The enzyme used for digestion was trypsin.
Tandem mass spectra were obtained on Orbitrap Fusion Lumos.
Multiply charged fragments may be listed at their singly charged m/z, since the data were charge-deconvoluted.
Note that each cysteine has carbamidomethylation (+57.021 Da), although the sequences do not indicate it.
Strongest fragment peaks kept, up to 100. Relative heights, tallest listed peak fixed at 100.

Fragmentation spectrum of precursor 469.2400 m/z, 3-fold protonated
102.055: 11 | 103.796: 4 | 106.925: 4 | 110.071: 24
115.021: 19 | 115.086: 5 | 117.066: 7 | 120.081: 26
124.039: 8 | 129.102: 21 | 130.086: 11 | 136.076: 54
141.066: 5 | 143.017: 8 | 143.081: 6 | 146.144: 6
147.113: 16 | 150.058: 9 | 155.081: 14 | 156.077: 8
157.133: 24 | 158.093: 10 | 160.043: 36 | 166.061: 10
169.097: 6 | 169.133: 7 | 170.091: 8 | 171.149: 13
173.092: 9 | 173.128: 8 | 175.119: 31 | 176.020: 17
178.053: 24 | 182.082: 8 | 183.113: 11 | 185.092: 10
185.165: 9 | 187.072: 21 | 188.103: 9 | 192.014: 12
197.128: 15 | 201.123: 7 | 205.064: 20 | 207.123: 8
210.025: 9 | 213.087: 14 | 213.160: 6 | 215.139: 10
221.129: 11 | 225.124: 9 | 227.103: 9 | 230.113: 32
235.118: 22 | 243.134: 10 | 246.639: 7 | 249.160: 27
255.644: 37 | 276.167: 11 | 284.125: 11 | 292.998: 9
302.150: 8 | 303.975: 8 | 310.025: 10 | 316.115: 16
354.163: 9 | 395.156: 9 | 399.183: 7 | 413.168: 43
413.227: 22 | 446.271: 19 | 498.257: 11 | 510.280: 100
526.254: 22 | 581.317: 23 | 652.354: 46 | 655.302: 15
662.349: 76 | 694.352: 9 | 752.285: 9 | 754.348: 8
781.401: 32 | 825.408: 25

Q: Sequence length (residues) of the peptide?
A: Residues: 13.

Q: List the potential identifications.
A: VPGEEIEAAPHTR [very strong, 99%]

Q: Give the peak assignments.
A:
175.119,y1+ +R
276.167,y2+ +T
413.227,y3+ +H
510.280,y4+ +P
255.644,y4++
581.317,y5+ +A
652.354,y6+ +A
781.401,y7+ +E
197.128,b2+ +VP
825.408,b8+
158.093,y1-NH3+
246.639,y4-H2O++
169.133,a2+
284.125,internal PGE
316.115,internal GEE
413.168,internal PGEE
526.254,internal PGEEI
102.055,immonium E
110.071,immonium H

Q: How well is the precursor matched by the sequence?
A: Theoretical m/z 469.2405; mass error -1.1 ppm.

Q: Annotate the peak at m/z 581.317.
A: m/z 581.317 represents y5+, namely the last 5 residues (APHTR), charge 1+.

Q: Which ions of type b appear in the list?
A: b2 and b8.

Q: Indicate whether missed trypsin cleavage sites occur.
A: Zero.